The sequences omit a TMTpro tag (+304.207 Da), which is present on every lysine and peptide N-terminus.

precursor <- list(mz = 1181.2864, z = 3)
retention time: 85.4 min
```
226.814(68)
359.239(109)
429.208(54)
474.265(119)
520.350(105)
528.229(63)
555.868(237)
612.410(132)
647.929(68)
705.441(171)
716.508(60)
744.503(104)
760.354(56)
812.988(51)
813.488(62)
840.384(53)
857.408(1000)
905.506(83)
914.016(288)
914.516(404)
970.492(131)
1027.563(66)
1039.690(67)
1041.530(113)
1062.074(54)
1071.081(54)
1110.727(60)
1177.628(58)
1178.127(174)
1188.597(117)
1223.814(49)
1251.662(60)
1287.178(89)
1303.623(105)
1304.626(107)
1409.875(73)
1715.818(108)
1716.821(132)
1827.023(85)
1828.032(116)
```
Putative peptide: RLGIPVVAIADTNSDPESVDFAIPGNDDAIR
Probability: 0.99
Also possible: nothing close
Formula: C148[13C]7H250N40[15N]2O52
Calculated monoisotopic mass: 3540.8385 Da
Error: -0.3 ppm
Matched intensity: 90%
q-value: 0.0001
Protein: Small ribosomal subunit protein uS2 (rpsB, Q6MGY6)
Organism: Bdellovibrio bacteriovorus
Precursor neutral mass: 3540.837 Da
Marked peaks: 359.239 y3, 429.208 y8++, 474.265 y4, 520.350 b7++, 528.229 int. PESVD, 555.868 b8++, 612.410 b9++, 647.929 b10++, 705.441 b11++, 716.508 a4, 744.503 b4, 760.354 y7, 812.988 b13++, 813.488 b13++ isotope, 840.384 y8-NH3, 857.408 y8, 905.506 b15-NH3++, 914.016 b15++, 914.516 b15++ isotope, 970.492 y9, 1039.690 b7, 1041.530 y10, 1062.074 b18-NH3++, 1110.727 b8, 1177.628 b20++, 1188.597 y11, 1223.814 b9, 1303.623 y12, 1304.626 y12 isotope, 1409.875 b11, 1715.818 y16, 1716.821 y16 isotope, 1827.023 b15, 1828.032 b15 isotope

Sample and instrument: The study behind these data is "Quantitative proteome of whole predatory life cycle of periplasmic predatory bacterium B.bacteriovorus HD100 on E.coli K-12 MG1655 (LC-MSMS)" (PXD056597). The sample was sourced from Bdellovibrio bacteriovorus HD100. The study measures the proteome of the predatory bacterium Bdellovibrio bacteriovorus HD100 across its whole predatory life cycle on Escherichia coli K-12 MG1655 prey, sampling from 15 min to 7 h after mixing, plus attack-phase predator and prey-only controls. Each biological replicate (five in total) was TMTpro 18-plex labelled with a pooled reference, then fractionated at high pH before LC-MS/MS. Sample conditions: strain: HD100 and K-12 MG1655; material: cell pellet; genotype: wild type; medium: Ca/HEPES buffer. Digest: trypsin. Analysis was carried out on Orbitrap Fusion Lumos.